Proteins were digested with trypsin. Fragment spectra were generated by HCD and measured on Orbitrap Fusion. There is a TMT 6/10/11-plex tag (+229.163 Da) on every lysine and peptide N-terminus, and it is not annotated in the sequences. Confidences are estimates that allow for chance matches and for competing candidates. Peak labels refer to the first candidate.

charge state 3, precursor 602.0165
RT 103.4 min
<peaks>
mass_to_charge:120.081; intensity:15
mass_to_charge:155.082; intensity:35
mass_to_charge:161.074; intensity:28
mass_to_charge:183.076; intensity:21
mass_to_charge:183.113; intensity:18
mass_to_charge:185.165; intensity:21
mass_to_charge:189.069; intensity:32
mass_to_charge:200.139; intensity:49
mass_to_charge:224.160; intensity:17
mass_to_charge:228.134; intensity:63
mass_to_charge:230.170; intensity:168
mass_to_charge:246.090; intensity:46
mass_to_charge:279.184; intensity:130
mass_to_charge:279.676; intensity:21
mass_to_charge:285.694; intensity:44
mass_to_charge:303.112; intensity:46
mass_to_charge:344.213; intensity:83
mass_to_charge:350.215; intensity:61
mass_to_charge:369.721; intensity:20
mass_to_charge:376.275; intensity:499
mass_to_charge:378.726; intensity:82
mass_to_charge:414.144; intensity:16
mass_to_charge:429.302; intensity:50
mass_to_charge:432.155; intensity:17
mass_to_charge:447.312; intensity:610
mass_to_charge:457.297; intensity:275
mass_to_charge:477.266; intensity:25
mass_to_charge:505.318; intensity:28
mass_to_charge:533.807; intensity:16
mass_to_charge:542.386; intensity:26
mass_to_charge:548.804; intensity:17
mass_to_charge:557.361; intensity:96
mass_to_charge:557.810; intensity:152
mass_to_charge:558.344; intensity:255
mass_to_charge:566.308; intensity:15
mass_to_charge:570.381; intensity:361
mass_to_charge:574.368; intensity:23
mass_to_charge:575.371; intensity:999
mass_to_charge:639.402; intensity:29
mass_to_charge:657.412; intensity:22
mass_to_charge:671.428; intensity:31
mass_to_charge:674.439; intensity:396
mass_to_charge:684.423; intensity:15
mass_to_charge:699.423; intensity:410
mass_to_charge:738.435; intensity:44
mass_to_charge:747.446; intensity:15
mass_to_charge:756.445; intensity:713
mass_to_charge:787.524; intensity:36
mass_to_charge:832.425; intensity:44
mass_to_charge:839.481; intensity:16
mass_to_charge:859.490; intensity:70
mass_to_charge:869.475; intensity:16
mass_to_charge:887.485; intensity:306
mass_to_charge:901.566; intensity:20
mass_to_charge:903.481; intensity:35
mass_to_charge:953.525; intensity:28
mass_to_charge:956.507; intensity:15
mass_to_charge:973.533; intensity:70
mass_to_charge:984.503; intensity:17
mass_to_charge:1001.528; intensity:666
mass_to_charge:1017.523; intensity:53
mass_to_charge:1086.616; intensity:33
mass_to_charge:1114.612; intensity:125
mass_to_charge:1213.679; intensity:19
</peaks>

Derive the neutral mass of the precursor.
1803.028 Da, calculated as (m/z − 1.00728) × 3.

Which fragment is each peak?
200.139 [NL-28 internal]; 224.160 [y2(2+)]; 228.134 [NL internal]; 230.170 [intact tag]; 279.676 [y3-17(2+)]; 344.213 [b1]; 376.275 [y1]; 429.302 [a2]; 447.312 [y2]; 457.297 [b2]; 542.386 [a3]; 557.361 [y3-18]; 558.344 [y3-17]; 570.381 [b3]; 575.371 [y3]; 657.412 [y4-17]; 671.428 [a4]; 674.439 [y4]; 699.423 [b4]; 738.435 [b5-18]; 756.445 [b5]; 787.524 [y5]; 839.481 [b6-64]; 901.566 [y6]; 903.481 [b6]; 953.525 [b7-64]; 1017.523 [b7]

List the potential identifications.
- NLLEGM(+15.99)NLVQAK - 0.99